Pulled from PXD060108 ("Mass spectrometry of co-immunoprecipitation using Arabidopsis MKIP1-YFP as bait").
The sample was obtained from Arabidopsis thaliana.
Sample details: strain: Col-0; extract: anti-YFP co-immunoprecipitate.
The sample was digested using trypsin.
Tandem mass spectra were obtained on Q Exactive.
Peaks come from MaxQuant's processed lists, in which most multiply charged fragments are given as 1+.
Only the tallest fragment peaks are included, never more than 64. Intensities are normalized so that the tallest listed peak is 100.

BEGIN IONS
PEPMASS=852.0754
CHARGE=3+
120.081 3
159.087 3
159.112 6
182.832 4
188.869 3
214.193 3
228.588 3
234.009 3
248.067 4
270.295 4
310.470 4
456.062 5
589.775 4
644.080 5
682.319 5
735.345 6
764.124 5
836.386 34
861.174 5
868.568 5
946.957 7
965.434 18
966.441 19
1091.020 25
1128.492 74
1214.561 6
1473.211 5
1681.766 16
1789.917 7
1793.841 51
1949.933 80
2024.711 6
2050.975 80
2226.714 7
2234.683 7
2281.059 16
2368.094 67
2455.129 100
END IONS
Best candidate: unidentified
Precursor neutral mass: 2553.204 Da